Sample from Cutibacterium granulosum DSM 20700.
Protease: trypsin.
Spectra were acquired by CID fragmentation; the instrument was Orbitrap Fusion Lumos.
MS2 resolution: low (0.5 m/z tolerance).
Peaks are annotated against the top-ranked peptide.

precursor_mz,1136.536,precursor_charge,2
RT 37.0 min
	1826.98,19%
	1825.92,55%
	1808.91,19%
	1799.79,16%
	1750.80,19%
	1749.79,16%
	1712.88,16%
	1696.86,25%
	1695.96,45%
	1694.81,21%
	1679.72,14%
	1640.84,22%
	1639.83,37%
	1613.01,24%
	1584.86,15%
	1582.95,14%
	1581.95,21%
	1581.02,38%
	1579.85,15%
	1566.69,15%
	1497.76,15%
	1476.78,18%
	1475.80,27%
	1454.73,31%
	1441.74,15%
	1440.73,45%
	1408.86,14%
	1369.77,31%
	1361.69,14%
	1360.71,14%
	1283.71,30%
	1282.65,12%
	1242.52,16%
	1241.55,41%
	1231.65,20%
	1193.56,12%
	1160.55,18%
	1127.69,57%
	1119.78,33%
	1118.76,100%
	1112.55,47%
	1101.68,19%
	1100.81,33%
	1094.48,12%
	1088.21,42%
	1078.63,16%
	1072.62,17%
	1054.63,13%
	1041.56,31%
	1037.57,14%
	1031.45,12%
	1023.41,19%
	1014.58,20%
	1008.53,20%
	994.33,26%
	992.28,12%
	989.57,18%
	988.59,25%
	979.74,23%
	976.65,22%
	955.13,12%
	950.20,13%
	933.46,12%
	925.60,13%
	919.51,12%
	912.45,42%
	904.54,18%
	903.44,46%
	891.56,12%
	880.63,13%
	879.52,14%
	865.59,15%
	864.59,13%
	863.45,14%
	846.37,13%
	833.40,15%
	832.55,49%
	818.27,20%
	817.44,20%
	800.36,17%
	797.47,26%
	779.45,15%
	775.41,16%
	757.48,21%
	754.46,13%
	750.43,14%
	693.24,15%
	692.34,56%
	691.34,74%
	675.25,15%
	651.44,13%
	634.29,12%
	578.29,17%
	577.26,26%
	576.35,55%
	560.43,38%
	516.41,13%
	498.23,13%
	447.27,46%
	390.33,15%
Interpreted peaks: y3 (390.33); y4 (447.27); y5 (560.43); y7 (775.41); y8 (832.55); y9 (903.44); y11 (1160.55); y12 (1231.65); y13 (1360.71); y14 (1475.80); b8 (797.47); b9 (912.45); b10 (1041.56); b11 (1112.55); b12 (1241.55); b13 (1369.77); b14 (1440.73); b15 (1497.76); b16 (1584.86); b17 (1712.88); b18 (1825.92); y7-H2O (757.48); y10-NH3 (1014.58); b8-H2O (779.45); b11-H2O (1094.48); b16-H2O (1566.69); b17-H2O (1694.81); b18-NH3 (1808.91); prec-H2O^2+ (1127.69); y8 iso1 (833.40); y9 iso1 (904.54); b12 iso1 (1242.52); y13 iso1 (1361.69); b14 iso1 (1441.74); y14 iso1 (1476.78); b18 iso1 (1826.98)
Top hit: VSVSTGEHDEAEQAGSQIGWGK
P(correct): 90%
Not ruled out: -
Modifications: none | Monoisotopic mass: 2271.0404 Da | Matched intensity: 40% | Bonds covered: 12 of 21 | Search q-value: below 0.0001 | Taxon: Cutibacterium granulosum | Precursor neutral mass: 2271.057 Da